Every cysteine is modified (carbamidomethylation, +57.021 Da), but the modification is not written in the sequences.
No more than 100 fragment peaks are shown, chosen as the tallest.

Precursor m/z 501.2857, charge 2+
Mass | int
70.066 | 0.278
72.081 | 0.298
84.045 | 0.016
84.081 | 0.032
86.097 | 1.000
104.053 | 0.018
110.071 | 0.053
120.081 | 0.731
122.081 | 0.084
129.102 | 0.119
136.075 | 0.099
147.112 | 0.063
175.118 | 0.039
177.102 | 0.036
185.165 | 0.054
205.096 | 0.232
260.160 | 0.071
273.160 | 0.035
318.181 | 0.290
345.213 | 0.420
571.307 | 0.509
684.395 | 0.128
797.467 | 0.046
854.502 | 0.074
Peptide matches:
#1 FGLLPEPTK (very strong, 99%)
PTMs: none
Elemental formula: C48H76N10O13
Monoisotopic mass: 1000.5593 Da
Cleavages seen: 6 of 8
Source protein: Transcription-repair-coupling factor (mfd, Q88KZ1)
Protein's organism: Pseudomonas putida
Measured neutral mass: 1000.557 Da
Labelled peaks: 86.097: imm(L/I); 120.081: imm(F); 571.307: y5; 345.213: y3; 318.181: b3; 70.066: imm(P); 205.096: b2; 684.395: y6; 129.102: y1-H2O; 854.502: y8; 147.112: y1; 797.467: y7; 177.102: a2; 84.081: imm(K-NH3); 84.045: imm(E-H2O)

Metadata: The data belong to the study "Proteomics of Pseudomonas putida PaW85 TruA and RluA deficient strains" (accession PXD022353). Source organism: Pseudomonas putida KT2440. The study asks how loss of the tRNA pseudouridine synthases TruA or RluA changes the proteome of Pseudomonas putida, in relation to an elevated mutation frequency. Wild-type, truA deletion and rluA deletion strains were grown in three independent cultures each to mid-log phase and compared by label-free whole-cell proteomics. Sample details: strain: PaW85 (KT2440 isogenic); material: whole cells; genotype: truA deletion; medium: M9 glucose + casamino acids; time: mid-log phase. Protein cleavage by trypsin. Instrument: LTQ Orbitrap XL.